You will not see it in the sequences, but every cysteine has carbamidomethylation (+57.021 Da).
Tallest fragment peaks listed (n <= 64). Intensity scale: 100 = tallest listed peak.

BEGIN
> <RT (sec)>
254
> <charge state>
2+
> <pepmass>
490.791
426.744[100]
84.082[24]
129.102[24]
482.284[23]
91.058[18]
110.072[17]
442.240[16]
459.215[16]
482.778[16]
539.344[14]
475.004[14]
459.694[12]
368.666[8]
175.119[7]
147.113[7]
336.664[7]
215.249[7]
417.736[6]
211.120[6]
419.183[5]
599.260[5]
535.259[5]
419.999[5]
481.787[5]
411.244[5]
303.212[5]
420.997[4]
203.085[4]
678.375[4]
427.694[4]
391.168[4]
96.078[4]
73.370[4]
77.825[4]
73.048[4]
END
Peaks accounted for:
147.113	y1+
303.212	y2+
539.344	y4+
442.240	b4+
678.375	b6+
417.736	b7++
129.102	y1-H2O+
211.120	b2-NH3+
481.787	parent-H2O++
482.284	parent-NH3++
84.082	immonium K-NH3
110.072	immonium H
Assignment: ARVDVHRK
Confidence: probable
Elemental formula: C41H73N17O11
Calculated monoisotopic mass: 979.5675 Da
Matched intensity: 37%
Residues the ladder does not order: A1-D4, V5-H6

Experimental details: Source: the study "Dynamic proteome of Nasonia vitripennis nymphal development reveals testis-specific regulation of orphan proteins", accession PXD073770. Sampled organism(s): Nasonia vitripennis. Proteins were proteolysed with trypsin. The experiment used Q Exactive HF as its mass spectrometer.